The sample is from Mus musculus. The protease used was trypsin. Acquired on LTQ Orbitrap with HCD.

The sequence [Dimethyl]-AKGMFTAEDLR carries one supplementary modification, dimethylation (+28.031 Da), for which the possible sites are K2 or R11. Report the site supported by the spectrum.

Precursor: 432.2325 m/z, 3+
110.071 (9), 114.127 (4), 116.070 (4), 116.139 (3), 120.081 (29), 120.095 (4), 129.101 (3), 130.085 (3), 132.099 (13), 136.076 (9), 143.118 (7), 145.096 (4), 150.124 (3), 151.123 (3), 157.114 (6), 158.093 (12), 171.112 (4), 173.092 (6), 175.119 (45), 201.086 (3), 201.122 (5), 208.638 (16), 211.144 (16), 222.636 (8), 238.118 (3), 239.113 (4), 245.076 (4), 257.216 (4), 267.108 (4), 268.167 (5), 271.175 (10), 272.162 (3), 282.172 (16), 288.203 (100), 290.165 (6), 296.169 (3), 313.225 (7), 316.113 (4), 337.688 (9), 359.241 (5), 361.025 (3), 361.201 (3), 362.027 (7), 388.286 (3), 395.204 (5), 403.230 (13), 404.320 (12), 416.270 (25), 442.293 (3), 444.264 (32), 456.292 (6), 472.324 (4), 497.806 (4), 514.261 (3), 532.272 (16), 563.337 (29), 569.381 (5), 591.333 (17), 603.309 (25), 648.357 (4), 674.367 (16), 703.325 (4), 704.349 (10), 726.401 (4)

The fragment evidence, y1 at 175.119, y2 at 288.203 and b4 at 444.264, agrees with K2 but not with R11. Site = K2; peptide = [Dimethyl]-AK[Dimethyl]GMFTAEDLR.

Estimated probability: 90%
Fragment ions: 288.20 -> y2; 175.12 -> y1; 444.26 -> b4; 120.08 -> imm(F); 563.34 -> a5; 416.27 -> a4; 603.31 -> y5; 591.33 -> b5; 674.37 -> b6-H2O; 532.27 -> y4; 403.23 -> y3; 158.09 -> y1-NH3; 271.18 -> y2-NH3; 337.69 -> b6-H2O++; 222.64 -> b4++; 313.23 -> b3; 173.09 -> int TA; 157.11 -> b3++; 145.10 -> int TA-CO; 316.11 -> int AED; 245.08 -> int ED; 514.26 -> y4-H2O; 201.09 -> int AE; 296.17 -> b5++